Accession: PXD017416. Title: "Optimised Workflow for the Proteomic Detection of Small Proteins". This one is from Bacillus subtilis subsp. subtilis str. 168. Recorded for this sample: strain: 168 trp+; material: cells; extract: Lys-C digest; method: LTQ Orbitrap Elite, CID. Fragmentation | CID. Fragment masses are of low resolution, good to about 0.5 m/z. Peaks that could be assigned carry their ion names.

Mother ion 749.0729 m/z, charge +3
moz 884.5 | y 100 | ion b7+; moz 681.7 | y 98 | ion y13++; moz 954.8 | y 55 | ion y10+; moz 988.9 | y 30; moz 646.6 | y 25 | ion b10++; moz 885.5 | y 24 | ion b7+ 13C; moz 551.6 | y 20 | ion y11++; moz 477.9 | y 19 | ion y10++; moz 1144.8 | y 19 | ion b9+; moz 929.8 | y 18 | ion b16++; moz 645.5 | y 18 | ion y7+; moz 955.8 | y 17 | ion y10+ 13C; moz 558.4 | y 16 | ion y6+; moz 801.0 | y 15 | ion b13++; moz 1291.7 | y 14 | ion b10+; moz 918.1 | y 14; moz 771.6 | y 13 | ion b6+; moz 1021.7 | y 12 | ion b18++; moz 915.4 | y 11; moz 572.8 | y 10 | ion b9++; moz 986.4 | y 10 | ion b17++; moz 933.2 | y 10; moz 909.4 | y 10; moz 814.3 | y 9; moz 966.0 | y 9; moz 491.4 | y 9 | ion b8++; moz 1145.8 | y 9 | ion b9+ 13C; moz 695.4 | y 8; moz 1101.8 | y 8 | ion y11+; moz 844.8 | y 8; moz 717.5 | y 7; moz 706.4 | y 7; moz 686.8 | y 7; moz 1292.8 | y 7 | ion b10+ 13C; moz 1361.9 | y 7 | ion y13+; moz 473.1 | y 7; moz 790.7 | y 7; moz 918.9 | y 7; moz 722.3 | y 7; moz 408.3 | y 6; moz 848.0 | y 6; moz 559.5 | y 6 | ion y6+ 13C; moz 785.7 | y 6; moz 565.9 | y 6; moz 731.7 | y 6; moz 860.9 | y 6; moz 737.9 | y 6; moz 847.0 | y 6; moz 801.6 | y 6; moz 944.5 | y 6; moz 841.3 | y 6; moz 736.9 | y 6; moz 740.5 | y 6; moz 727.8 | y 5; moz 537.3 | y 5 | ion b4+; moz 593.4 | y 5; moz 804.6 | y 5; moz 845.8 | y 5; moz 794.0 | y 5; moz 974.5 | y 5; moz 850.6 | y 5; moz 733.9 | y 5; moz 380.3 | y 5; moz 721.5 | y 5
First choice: (carb)-EHNISFIPYFPLVSGLLAGK
Estimated confidence: favoured, 75%
Lower-ranked matches: none close
Measured neutral mass: 2244.197 Da